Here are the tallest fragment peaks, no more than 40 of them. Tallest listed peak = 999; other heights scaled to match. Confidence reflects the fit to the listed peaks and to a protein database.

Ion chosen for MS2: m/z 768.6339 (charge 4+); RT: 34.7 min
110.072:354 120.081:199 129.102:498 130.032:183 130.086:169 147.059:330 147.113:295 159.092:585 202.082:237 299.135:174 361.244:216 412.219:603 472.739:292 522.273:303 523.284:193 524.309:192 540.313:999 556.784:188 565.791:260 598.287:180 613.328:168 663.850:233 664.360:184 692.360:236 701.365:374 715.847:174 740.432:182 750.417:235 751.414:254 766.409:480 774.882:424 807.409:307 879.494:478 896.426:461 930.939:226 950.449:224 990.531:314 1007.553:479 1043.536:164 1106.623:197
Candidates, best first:
1) RPTVESHHVSITGM[+15.9949]QDC[+71.0371]VQLNQYTLK	0.90
Calculated mass: 3070.4964 Da | Mass error: +3.3 ppm | Share of listed intensity explained: 58% | Backbone bonds with an ion: 14 of 25 | Neutral mass: 3070.506 Da | Order not shown by the fragments: R1-H7, I11-G13, Q15-D16, N21-Q22, T24-L25
Peak annotations:
ion	m/z
imm. H	110.072
y1-H2O	129.102
y1-NH3	130.086
y1	147.113
y3	361.244
b8 2+	472.739
b9 2+	522.273
y4	524.309
b10-H2O 2+	556.784
b10 2+	565.791
b11-H2O 2+	613.328
b12-H2O 2+	663.850
b13-H2O 2+	692.360
b13 2+	701.365
y6	766.409
b14 2+	774.882
b7	807.409
y7	879.494
b16 2+	896.426
y8-NH3	990.531
y8	1007.553
b9	1043.536
y9	1106.623

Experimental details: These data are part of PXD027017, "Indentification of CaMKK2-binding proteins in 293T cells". Material from Homo sapiens was analysed. Conditions of this sample: strain: HEK293T; material: cells; genotype: overexpression of Flag-CaMKK2; treatment: pull-down with bait Flag-CaMKK2; extract: anti-Flag immunoprecipitate. Proteolysis was carried out with trypsin. Acquisition: HCD on Q Exactive.